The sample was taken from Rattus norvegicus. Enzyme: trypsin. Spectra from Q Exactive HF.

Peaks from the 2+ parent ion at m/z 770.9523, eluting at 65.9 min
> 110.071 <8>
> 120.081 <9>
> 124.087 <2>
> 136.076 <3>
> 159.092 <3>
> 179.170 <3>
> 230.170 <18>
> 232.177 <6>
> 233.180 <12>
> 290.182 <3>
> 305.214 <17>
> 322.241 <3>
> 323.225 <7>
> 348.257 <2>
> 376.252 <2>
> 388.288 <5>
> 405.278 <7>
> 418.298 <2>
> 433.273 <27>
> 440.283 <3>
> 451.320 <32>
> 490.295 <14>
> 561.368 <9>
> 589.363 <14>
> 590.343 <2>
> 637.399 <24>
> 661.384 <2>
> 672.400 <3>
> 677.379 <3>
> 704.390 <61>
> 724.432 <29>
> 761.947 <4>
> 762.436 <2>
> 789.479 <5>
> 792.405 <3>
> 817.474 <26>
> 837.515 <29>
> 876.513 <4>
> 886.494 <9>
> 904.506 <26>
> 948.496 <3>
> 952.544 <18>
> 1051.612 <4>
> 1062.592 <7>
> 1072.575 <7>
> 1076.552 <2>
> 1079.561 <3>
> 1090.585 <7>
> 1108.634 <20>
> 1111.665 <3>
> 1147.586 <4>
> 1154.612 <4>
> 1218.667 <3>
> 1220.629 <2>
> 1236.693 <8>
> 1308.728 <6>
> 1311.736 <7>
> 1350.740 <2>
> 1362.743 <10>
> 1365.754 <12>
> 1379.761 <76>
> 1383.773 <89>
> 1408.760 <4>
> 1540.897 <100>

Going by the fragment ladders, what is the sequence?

The precursor at m/z 770.9523 with charge 2+ has a neutral mass of 1539.890 Da.

We read the y series from the C-terminus, starting from water plus a proton (19.018):
y1 451.320: +432.302 = K(+304.21)
y2 637.399: +186.079 = W
y3 724.432: +87.033 = S
y4 837.515: +113.083 = L/I
y5 952.544: +115.029 = D
y6 1051.612: +99.068 = V
y7 1108.634: +57.022 = G
Last y ion to whole peptide (MH+): 432.26 = Q with the terminal +304.21

From the N-terminus, the b series, with one proton (1.007) as its origin:
b1 433.273: +432.266 = Q with the terminal +304.21
b2 490.295: +57.022 = G
b3 589.363: +99.068 = V
b4 704.390: +115.027 = D
b5 817.474: +113.084 = L/I
b6 904.506: +87.032 = S
b7 1090.585: +186.079 = W
The last b ion falls 432.30 short of MH+ minus water, which corresponds to K(+304.21)

This spectrum was matched to [TMTpro]-QGVDLSWK[TMTpro], which has a computed mass of 1539.891 Da. Caveat: nothing in these steps tells L from I.

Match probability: 0.99
Matched peaks:
159.09,imm W
305.21,whole tag
405.28,a1
433.27,b1
451.32,y1
490.30,b2
561.37,a3
589.36,b3
637.40,y2
704.39,b4
724.43,y3
761.95,prec-18^2
762.44,prec-17^2
789.48,a5
817.47,b5
837.52,y4
876.51,a6
886.49,b6-18
904.51,b6
952.54,y5
1051.61,y6
1062.59,a7
1072.58,b7-18
1090.59,b7
1108.63,y7
1540.90,prec